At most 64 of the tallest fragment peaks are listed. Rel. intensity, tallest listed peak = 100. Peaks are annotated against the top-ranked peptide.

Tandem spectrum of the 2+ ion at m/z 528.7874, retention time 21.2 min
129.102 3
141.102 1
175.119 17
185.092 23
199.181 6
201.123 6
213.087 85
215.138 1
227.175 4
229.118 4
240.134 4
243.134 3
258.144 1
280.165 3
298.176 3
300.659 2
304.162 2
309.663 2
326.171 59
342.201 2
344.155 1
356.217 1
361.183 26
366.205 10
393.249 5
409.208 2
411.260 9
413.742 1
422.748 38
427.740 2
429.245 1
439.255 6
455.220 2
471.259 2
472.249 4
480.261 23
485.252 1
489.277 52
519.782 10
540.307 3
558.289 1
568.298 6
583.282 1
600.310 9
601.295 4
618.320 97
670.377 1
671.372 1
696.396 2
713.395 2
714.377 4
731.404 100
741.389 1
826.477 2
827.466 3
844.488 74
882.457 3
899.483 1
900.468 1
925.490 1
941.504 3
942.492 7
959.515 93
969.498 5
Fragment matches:
175.119 y_1+
304.162 y_2+
361.183 y_3+
489.277 y_4+
618.320 y_5+
309.663 y_5++
731.404 y_6+
366.205 y_6++
844.488 y_7+
422.748 y_7++
959.515 y_8+
480.261 y_8++
213.087 b_2+
326.171 b_3+
439.255 b_4+
568.298 b_5+
696.396 b_6+
882.457 b_8+
344.155 y_3-NH3+
472.249 y_4-NH3+
600.310 y_5-H2O+
601.295 y_5-NH3+
300.659 y_5-H2O++
713.395 y_6-H2O+
714.377 y_6-NH3+
826.477 y_7-H2O+
827.466 y_7-NH3+
413.742 y_7-H2O++
941.504 y_8-H2O+
942.492 y_8-NH3+
185.092 a_2+
298.176 a_3+
411.260 a_4+
519.782 precursor-H2O++
199.181 internal LL-CO
201.123 internal DL-CO
215.138 internal LE-CO
227.175 internal LL
229.118 internal DL
240.134 internal EK-H2O
243.134 internal LE
258.144 internal EK
342.201 internal DLL
356.217 internal LLE
First choice: PDLLEKGER (firm)
PTMs: none
Intensity explained: 95%
Specificity: one end was not made by the enzyme

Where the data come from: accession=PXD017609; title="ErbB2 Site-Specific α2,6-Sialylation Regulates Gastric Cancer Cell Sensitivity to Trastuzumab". Species of origin: Homo sapiens. Sample details: material: ErbB2 immunoprecipitate, gel band. Digested with trypsin. The mass spectrometer used was Orbitrap Fusion, with HCD as the fragmentation method.